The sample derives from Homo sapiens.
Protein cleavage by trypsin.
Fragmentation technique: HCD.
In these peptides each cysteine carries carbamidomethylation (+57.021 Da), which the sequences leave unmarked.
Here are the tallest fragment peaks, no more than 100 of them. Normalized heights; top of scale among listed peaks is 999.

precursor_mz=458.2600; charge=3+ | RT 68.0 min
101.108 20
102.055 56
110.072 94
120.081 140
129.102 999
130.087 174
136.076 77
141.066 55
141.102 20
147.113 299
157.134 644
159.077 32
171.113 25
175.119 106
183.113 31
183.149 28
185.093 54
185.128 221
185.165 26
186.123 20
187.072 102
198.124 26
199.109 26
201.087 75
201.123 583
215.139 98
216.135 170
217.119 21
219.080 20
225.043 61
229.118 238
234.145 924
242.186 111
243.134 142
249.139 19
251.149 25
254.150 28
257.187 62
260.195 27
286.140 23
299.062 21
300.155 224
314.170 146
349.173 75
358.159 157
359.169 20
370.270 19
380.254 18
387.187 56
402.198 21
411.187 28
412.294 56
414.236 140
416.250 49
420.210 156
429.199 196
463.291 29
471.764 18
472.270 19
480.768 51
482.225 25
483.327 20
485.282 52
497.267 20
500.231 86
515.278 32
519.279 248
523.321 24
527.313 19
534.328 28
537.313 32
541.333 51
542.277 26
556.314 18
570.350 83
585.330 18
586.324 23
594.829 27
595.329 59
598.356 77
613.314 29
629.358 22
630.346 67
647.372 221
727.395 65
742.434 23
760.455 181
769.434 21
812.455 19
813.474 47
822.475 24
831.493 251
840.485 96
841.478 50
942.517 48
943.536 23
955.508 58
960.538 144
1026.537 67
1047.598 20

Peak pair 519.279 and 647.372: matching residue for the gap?
With a residue mass of 128.095, lysine (K) matches the gap of 128.093.

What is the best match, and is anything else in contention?
LADLEALKVADSK [firm]

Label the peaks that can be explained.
[(101.108, "immonium K"), (102.055, "immonium E"), (129.102, "y1-H2O"), (130.087, "y1-NH3"), (147.113, "y1"), (157.134, "a2"), (159.077, "int. AD-CO"), (171.113, "int. VA"), (185.128, "b2"), (187.072, "int. AD"), (201.087, "int. EA"), (201.123, "int. DL-CO"), (215.139, "int. LE-CO"), (216.135, "y2-H2O"), (217.119, "y2-NH3"), (229.118, "int. DL"), (234.145, "y2"), (242.186, "int. LK"), (243.134, "int. LE"), (286.140, "int. VAD"), (300.155, "b3"), (314.170, "int. LEA"), (349.173, "y3"), (358.159, "int. DLE"), (402.198, "y4-H2O"), (412.294, "int. ALKV"), (414.236, "int. KVAD"), (416.250, "y8++"), (420.210, "y4"), (429.199, "int. ADLE"), (471.764, "y9-H2O++"), (472.270, "y9-H2O++ isotope"), (480.768, "y9++"), (519.279, "y5"), (537.313, "y10++"), (542.277, "b5"), (594.829, "y11++"), (613.314, "b6"), (629.358, "y6-H2O"), (630.346, "y12++"), (647.372, "y6"), (760.455, "y7"), (831.493, "y8"), (942.517, "y9-H2O"), (960.538, "y9")]

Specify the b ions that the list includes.
b2, b3, b5 and b6.

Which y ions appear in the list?
y1, y2, y3, y4, y5, y6, y7, y8, y9, y10, y11 and y12.